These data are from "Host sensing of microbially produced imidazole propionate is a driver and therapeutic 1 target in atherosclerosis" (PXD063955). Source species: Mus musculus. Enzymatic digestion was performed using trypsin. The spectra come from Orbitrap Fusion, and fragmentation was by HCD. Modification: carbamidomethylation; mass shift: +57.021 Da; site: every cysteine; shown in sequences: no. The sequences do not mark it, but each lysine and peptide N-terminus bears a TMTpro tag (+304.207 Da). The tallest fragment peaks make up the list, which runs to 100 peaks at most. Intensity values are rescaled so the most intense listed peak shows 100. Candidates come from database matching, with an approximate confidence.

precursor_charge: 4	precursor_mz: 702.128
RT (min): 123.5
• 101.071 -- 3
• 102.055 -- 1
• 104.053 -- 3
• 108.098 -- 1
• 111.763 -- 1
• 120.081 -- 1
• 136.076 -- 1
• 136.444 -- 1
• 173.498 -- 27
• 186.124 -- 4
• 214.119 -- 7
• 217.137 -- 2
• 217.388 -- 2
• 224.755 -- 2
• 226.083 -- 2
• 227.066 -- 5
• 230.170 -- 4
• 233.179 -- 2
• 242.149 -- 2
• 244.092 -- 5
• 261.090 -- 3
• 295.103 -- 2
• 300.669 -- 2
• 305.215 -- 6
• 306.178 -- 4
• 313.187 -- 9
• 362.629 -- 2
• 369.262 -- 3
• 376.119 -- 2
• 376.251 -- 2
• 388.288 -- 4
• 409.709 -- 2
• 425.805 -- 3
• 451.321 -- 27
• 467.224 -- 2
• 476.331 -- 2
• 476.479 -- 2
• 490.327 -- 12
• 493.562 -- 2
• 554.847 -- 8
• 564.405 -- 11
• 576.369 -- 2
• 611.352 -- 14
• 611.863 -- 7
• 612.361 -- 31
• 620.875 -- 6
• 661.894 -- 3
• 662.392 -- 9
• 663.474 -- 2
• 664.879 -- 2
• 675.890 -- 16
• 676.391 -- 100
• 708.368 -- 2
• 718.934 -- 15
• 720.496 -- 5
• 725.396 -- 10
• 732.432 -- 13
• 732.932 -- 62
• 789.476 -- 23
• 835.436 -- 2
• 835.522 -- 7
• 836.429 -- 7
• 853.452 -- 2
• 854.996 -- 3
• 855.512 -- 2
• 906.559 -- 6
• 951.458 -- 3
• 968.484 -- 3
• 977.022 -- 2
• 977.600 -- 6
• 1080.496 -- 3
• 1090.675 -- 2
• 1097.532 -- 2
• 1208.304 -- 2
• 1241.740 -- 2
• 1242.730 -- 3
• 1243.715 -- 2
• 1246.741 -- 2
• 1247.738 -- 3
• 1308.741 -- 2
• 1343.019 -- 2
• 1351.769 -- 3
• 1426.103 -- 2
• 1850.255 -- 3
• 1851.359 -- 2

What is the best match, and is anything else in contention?
KLEEDQIIMEDQNCK
Certainty: confident
Competing matches: none

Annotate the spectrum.
101.071: Imm-Q; 102.055: Imm-E; 104.053: Imm-M; 242.149: QI internal; 244.092: DQ internal; 261.090: ME internal; 305.215: tag ion; 306.178: y2++; 369.262: b1++; 376.119: MED internal; 425.805: b2++; 451.321: y1; 490.327: b3++; 554.847: b4++; 611.352: y2; 612.361: b5++; 676.391: b6++; 708.368: y3-NH3; 725.396: y3; 732.932: b7++; 789.476: b8++; 836.429: y4-NH3; 853.452: y4; 854.996: b9++; 951.458: y5-NH3; 968.484: y5; 977.022: b11++; 1080.496: y6-NH3; 1090.675: b4-H2O; 1097.532: y6; 1351.769: b6